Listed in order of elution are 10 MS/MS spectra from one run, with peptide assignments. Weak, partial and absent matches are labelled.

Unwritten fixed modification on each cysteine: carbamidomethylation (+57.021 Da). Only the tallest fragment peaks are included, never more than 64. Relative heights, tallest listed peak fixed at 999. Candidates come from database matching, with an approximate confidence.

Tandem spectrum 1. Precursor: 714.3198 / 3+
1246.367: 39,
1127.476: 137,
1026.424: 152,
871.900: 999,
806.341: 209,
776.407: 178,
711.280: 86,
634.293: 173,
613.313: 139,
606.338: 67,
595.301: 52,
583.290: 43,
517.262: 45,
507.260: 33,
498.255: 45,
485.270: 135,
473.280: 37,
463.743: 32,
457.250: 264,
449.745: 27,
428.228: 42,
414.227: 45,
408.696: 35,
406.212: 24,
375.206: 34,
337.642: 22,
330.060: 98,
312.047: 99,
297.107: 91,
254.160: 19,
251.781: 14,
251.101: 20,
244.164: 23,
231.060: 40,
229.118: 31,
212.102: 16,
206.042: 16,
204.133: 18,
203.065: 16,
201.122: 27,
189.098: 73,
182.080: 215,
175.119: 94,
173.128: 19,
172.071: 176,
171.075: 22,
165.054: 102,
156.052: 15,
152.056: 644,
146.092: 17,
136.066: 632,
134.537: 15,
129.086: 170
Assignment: RPPGPTTS(+79.97)PASTSLSS(+79.97)PGQR [low, 50%] or RPPGPTTS(+79.97)PASTSLS(+79.97)SPGQR [very low, 15%] or RPPGPTT(+79.97)SPASTSLSS(+79.97)PGQR [very low, 10%] or none of these [very low, 25%]
Ions assigned for the first candidate:
  457.250 y4
  806.341 y7-H2O
  776.407 b8-H3PO4
  634.293 y12(2+)
  613.313 y6-H3PO4
  175.119 y1
  711.280 y6
  606.338 b6
  254.160 b2

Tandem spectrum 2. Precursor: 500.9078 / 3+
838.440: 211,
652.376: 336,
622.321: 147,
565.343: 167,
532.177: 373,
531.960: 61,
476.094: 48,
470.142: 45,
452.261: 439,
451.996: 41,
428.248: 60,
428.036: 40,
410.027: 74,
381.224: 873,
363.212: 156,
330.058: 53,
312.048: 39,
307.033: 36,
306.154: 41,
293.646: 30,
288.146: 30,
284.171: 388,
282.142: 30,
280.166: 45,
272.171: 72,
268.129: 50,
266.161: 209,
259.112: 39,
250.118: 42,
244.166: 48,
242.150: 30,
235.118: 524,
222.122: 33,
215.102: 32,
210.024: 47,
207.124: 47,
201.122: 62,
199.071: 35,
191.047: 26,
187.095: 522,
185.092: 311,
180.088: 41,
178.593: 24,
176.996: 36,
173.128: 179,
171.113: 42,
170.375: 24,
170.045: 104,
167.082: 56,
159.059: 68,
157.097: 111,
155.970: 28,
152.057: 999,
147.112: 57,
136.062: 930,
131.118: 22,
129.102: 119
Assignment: SPS(+79.97)PTLGESLAPHK [low, 60%] or S(+79.97)PSPTLGESLAPHK [very low, 35%] or SPSPT(+79.97)LGESLAPHK [very low, 5%]
Ions assigned for the first candidate:
  381.224 y3
  452.261 y4
  284.171 y2
  532.177 b5-H2O
  652.376 y6
  185.092 b2
  838.440 y8
  266.161 y2-H2O
  565.343 y5
  363.212 y3-H2O
  622.321 b7-H3PO4
  129.102 y1-H2O
  157.097 a2
  147.112 y1
  167.082 b2-H2O
  306.154 int APH

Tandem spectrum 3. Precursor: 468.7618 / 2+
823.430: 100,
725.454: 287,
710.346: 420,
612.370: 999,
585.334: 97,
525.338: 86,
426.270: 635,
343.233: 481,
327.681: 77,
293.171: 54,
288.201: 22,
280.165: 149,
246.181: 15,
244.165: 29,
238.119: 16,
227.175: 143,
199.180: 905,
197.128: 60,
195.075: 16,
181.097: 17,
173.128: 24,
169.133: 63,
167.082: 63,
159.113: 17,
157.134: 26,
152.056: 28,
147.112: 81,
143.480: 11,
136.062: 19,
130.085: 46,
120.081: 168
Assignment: IISVT(+79.97)PVK [high, 98%]
Precursor mass error: -0.3 ppm | Share of listed intensity explained: 84% | Backbone bonds with an ion: 5 of 7 | Stretches of unproven order: S3-T5
Ions assigned:
  612.370 y6-H3PO4
  199.180 a2
  426.270 y4-H3PO4
  343.233 y3
  710.346 y6
  725.454 y7-H3PO4
  227.175 b2
  823.430 y7
  525.338 y5-H3PO4
  147.112 y1
  169.133 int PV-CO
  197.128 int PV
  130.085 y1-NH3
  246.181 y2

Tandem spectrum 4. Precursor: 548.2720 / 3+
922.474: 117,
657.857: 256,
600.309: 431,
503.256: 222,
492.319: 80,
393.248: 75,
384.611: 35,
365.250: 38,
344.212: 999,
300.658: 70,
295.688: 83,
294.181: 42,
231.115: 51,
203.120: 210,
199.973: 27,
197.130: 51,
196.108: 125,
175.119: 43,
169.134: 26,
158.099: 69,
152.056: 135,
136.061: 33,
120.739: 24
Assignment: MVPPVVVGS(+79.97)PPGSPSR [fairly high, 90%]
Precursor mass error: -0.5 ppm | Share of listed intensity explained: 52% | Backbone bonds with an ion: 4 of 15 | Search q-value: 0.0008 | Stretches of unproven order: M1-V2, P3-P10, G12-S15
Ions assigned:
  600.309 y6
  657.857 y14-H3PO4(2+)
  503.256 y5
  203.120 a2
  922.474 y10-H3PO4
  492.319 int PPVVV
  393.248 int VPPV
  300.658 y6(2+)
  197.130 int VP
  231.115 b2
  175.119 y1
  294.181 int VPP
  169.134 int VP-CO

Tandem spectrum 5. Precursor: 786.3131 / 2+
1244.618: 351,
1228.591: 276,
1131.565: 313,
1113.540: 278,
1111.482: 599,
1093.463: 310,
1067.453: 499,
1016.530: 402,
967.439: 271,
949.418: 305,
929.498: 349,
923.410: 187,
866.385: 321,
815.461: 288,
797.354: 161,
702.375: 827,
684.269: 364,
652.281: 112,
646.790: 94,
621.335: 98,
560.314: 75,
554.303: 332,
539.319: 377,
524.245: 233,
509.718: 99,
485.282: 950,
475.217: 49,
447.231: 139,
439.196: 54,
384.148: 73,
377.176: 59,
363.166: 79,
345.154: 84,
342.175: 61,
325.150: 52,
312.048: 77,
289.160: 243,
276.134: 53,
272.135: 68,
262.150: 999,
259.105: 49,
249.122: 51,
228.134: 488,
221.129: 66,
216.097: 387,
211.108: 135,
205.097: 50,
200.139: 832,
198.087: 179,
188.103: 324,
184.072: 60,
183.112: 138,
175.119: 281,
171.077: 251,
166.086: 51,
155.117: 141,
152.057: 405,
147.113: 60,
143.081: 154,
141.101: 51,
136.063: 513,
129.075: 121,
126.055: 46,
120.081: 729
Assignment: NTFGSTS(+79.97)LCFDSR [fairly high, 85%] or NTFGST(+79.97)SLCFDSR [very low, 10%]
Precursor mass error: -0.4 ppm | Share of listed intensity explained: 30% | Backbone bonds with an ion: 8 of 12 | Stretches of unproven order: N1-T2, G4-S7
Ions assigned for the first candidate:
  262.150 y2
  120.081 Imm-F
  1111.482 y10-H3PO4
  216.097 b2
  684.269 y5
  188.103 a2
  866.385 y7-H3PO4
  175.119 y1
  524.245 y4
  198.087 b2-H2O
  797.354 y6
  345.154 b3-H2O
  363.166 b3
  377.176 y3

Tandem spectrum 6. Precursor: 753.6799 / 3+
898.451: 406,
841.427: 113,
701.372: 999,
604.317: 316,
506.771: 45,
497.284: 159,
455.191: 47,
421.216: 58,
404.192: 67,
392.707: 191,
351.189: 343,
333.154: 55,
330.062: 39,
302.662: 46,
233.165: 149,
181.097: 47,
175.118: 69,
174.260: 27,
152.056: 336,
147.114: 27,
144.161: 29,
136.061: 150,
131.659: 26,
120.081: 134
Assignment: FGQAATM(+15.99)EGIGAIGGT(+79.97)PPAFNR [fairly high, 90%]
Precursor mass error: -0.6 ppm | Share of listed intensity explained: 72% | Backbone bonds with an ion: 5 of 21 | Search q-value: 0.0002 | Stretches of unproven order: F1-Q3, A5-T16, P18-N21
Ions assigned:
  701.372 y6
  898.451 y9-H3PO4
  351.189 y6(2+)
  604.317 y5
  392.707 y7-H3PO4(2+)
  120.081 Imm-F
  841.427 y8-H3PO4
  175.118 y1
  404.192 b4
  421.216 y8-H3PO4(2+)
  333.154 b3
  302.662 y5(2+)

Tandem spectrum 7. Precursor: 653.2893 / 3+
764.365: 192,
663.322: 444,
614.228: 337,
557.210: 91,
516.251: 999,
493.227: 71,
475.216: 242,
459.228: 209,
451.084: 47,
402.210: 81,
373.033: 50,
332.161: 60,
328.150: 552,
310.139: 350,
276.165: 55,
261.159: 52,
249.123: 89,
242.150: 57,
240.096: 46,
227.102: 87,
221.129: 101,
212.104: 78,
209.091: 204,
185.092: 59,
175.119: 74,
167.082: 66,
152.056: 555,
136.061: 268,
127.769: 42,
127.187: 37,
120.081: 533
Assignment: (+42.01)-TTTFLQTSSSTFGGGS(+79.97)TR [medium, 75%] or (+42.01)-TTTFLQTSSSTFGGGST(+79.97)R [very low, 15%]
Ions assigned for the first candidate:
  516.251 y6-H3PO4
  328.150 b3-H2O
  120.081 Imm-F
  663.322 y7-H3PO4
  614.228 y6
  475.216 b4-H2O
  459.228 y5-H3PO4
  764.365 y8-H3PO4
  221.129 int TF-CO
  557.210 y5
  249.123 int TF
  227.102 b2-H2O
  402.210 y4-H3PO4
  175.119 y1
  493.227 b4
  332.161 y7-H3PO4(2+)
  242.150 int LQ
  276.165 y2
  261.159 int FL

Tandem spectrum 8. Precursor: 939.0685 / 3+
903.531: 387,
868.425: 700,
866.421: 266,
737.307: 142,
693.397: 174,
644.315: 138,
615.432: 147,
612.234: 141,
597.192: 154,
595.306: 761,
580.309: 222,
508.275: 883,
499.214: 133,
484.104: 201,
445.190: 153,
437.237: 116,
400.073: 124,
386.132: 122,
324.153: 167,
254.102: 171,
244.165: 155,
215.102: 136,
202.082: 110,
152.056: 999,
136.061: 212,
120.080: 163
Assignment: SNS(+79.97)DITISELDVDSFDECISPTYK [medium, 75%] or S(+79.97)NSDITISELDVDSFDECISPTYK [very low, 5%] or SNSDITISELDVDS(+79.97)FDECISPTYK [very low, 5%] or none of these [very low, 15%]
Ions assigned for the first candidate:
  508.275 y4
  595.306 y5
  868.425 y7
  484.104 b4
  120.080 Imm-F
  597.192 b5
  445.190 int SELD
  215.102 int DV
  499.214 b5-H3PO4
  386.132 b4-H3PO4
  202.082 b2

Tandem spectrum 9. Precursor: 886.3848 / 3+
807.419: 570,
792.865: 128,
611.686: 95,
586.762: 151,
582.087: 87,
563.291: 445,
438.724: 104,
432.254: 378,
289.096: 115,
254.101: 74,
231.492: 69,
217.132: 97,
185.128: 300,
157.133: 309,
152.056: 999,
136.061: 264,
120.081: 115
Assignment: ALEYSNGIFDCQSPTS(+79.97)PFMGSLR [fairly high, 85%] or none of these [very low, 15%]
Precursor mass error: -0.5 ppm | Share of listed intensity explained: 58% | Backbone bonds with an ion: 5 of 22 | Stretches of unproven order: A1-L2, E3-S13, P14-S16, P17-F18, G20-R23
Ions assigned:
  807.419 y7
  563.291 y5
  432.254 y4
  157.133 a2
  185.128 b2
  586.762 y10(2+)
  289.096 int CQ
  120.081 Imm-F
  438.724 y8-H3PO4(2+)

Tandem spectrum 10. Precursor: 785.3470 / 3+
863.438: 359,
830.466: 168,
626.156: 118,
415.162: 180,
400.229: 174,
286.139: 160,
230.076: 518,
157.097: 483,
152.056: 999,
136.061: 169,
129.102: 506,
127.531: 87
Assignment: GVEFPMADLDALS(+79.97)PIHT(+79.97)PQR [low, 60%] or none of these [low, 40%]
Ions assigned:
  129.102 a2
  157.097 b2
  415.162 int PMAD
  400.229 y3
  830.466 y7-H3PO4
  286.139 b3

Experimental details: The sample was obtained from Homo sapiens. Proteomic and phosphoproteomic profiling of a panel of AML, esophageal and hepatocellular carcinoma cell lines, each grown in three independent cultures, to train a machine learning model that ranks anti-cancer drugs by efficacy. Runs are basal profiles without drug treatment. Recorded for this sample: material: cancer cell line. The peptides result from digestion with trypsin. The mass spectrometer was Q Exactive Plus.